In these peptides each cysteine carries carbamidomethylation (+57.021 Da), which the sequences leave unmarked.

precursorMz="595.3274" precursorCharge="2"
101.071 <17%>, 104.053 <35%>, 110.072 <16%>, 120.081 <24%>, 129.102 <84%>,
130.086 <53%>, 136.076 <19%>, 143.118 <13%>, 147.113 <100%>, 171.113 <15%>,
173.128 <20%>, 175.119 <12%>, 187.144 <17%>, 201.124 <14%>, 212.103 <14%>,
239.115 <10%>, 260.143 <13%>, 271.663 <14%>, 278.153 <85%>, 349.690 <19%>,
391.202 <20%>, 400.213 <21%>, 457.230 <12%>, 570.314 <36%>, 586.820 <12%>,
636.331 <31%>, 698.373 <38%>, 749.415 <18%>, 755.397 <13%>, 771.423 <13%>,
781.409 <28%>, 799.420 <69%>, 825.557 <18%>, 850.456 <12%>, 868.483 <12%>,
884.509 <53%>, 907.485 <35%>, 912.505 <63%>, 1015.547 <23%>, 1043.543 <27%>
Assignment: RNWIQTIMK (very strong)
Mods: none | Formula: C53H88N16O13S | Theoretical neutral mass: 1188.6437 Da | Explained intensity: 70% | Measured neutral mass: 1188.640 Da | Order not shown by the fragments: R1-W3
Explained peaks: y(1) = 147.113 | y(2) = 278.153 | b(3) = 457.230 | b(4) = 570.314 | b(5) = 698.373 | b(5) 2+ = 349.690 | b(6) = 799.420 | b(6) 2+ = 400.213 | b(7) = 912.505 | b(8) = 1043.543 | y(1)-H2O = 129.102 | y(1)-NH3 = 130.086 | y(2)-H2O = 260.143 | y(8)-H2O = 1015.547 | b(6)-H2O = 781.409 | a(6) = 771.423 | a(7) = 884.509 | prec-NH3 2+ = 586.820 | imm(Q) = 101.071 | imm(M) = 104.053

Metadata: The analysed material came from Mus musculus. Peptides were generated by digestion with trypsin. Recorded on Q Exactive.